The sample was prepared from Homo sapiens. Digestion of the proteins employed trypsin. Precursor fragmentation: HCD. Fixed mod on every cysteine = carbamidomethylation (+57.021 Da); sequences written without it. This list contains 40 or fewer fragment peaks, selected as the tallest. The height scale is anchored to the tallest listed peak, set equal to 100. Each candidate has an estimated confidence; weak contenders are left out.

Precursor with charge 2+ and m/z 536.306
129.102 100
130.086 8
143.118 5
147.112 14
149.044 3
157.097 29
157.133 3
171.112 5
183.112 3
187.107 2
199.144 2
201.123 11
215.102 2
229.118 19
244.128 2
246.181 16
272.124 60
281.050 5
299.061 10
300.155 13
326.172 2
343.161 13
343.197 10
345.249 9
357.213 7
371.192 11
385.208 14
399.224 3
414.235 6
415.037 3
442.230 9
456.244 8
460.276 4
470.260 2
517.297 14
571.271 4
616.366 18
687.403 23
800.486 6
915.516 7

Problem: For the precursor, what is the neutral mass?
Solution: Neutral mass = 2 × (m/z − 1.00728) = 1070.597 Da.

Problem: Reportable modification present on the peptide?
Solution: Yes. Modification(s): carbamylation on the N-terminus.

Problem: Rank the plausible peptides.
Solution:
#1 [+43.0058]-IDLAVGDVVK (prob. 99%)

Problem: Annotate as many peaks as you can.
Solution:
129.102: a1
130.086: y1-NH3
143.118: int AV-CO
147.112: y1
157.097: b1
171.112: int AV
187.107: int DV-CO
199.144: int VV
201.123: int DL-CO
215.102: int DV
229.118: int DL
244.128: a2
246.181: y2
272.124: b2
300.155: int DLA
343.161: int AVGD
345.249: y3
357.213: a3
371.192: int VGDV
385.208: b3
399.224: int DLAV
456.244: b4
460.276: y4
517.297: y5
616.366: y6
687.403: y7
800.486: y8
915.516: y9

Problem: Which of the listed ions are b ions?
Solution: b1, b2, b3 and b4.

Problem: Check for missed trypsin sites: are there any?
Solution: Missed sites: 0.

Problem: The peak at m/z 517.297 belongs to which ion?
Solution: The m/z 517.297 peak is y5, meaning the last 5 residues (GDVVK), charge 1+.